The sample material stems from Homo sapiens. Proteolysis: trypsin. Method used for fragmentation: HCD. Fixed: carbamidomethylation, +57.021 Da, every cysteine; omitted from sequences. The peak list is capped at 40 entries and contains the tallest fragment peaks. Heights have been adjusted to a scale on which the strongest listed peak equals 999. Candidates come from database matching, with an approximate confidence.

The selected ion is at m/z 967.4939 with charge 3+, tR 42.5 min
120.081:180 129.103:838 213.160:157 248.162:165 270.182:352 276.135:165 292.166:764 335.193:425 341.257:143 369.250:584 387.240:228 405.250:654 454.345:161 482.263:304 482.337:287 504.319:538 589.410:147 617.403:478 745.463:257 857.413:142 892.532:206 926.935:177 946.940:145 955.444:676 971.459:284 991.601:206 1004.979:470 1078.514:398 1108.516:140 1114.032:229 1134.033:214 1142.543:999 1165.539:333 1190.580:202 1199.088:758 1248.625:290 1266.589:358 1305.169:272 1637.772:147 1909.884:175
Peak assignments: 248.162 y2 | 335.193 y3 | 482.263 y4 | 857.413 y7 | 971.459 y8 | 1108.516 y9 | 1165.539 y10 | 1266.589 y11 | 1637.772 y15 | 926.935 y18^2 | 1909.884 y19 | 955.444 y19^2 | 1004.979 y20^2 | 1078.514 y21^2 | 1114.032 y22^2 | 1142.543 y23^2 | 1199.088 y24^2 | 1248.625 y25^2 | 1305.169 y26^2 | 292.166 b2 | 405.250 b3 | 504.319 b4 | 617.403 b5 | 745.463 b7 | 892.532 b8 | 991.601 b9 | 129.103 y1-H2O | 946.940 y19-NH3^2 | 1134.033 y23-NH3^2 | 1190.580 y24-NH3^2 | 387.240 b3-H2O | 589.410 a5 | 213.160 int LV | 270.182 int VLG | 276.135 int GAF | 341.257 int KLV | 120.081 imm. F
Best match: YKLVLGAFVGGSAGNSLTGHNNNFFSTK, probability 99%
Elemental formula: C131H198N36O39
Explained intensity: 92%
Backbone bonds with an ion: 18 of 27
Organism: Homo sapiens
Observed mass: 2899.460 Da